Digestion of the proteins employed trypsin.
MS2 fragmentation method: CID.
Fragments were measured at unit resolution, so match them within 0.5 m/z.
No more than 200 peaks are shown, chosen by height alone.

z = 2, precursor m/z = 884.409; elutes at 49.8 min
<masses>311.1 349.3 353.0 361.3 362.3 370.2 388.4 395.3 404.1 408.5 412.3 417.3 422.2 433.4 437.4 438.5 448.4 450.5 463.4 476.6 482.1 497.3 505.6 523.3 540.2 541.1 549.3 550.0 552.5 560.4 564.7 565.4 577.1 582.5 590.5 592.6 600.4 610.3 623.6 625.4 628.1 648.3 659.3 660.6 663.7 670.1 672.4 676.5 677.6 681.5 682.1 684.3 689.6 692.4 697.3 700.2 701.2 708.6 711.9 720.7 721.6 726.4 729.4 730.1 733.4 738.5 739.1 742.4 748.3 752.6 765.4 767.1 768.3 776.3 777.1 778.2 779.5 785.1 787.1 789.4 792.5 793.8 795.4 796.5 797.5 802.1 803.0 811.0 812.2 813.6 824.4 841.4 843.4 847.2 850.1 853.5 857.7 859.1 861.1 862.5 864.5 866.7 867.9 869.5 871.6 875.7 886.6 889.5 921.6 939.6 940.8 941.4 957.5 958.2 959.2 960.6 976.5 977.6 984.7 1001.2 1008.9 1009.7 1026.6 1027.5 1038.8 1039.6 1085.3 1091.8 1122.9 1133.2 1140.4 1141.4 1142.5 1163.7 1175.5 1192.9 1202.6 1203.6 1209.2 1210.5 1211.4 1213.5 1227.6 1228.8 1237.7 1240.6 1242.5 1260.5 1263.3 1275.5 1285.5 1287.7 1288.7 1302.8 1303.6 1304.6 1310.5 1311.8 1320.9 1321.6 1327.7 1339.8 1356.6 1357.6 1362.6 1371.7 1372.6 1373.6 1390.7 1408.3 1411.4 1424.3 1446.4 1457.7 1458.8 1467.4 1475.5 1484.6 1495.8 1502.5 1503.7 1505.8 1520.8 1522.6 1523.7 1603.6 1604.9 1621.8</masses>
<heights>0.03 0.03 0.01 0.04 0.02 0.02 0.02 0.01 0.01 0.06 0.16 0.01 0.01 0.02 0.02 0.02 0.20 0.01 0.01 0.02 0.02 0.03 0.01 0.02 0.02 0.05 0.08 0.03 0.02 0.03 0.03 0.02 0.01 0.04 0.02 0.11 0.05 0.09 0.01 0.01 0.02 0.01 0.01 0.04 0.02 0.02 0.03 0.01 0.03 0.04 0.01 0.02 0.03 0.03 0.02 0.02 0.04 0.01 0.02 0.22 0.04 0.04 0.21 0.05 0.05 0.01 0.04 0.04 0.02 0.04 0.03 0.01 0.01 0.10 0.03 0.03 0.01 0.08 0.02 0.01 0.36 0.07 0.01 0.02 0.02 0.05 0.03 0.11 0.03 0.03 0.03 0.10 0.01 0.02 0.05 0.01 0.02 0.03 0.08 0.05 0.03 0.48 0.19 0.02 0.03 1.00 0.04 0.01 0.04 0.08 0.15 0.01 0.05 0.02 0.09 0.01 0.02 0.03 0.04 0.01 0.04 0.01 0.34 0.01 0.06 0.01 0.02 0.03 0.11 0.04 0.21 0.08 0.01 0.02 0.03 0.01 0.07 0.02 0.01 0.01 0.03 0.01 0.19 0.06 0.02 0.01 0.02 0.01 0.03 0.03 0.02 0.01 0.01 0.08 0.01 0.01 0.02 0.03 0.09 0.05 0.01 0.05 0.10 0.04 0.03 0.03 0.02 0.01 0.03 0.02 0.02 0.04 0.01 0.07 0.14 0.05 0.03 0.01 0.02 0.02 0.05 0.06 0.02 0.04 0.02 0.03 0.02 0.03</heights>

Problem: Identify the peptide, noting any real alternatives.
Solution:
#1 FYTESNSFDQTSLTK, probability 0.99

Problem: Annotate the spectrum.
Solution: 361.3 y3+, 448.4 y4+, 549.3 y5+, 677.6 y6+, 792.5 y7+, 939.6 y8+, 1026.6 y9+, 1227.6 y11+, 1356.6 y12+, 1457.7 y13+, 729.4 y13++, 811.0 y14++, 412.3 b3+, 742.4 b6+, 1520.8 b13+, 1621.8 b14+, 921.6 y8-H2O+, 610.3 b5-H2O+, 1202.6 b10-NH3+, 1390.7 b12-NH3+, 1503.7 b13-NH3+, 600.4 a5+, 875.7 precursor-H2O++, 1027.5 y9+ M+1, 1203.6 b10-NH3+ M+1, 1228.8 y11+ M+1, 1357.6 y12+ M+1

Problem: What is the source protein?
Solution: Uncharacterized protein (SAMN02745229_02765, A0A1M5ZW32, Butyrivibrio fibrisolvens), residues 210 to 224.

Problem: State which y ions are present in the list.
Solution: y3, y4, y5, y6, y7, y8, y9, y11, y12, y13 and y14.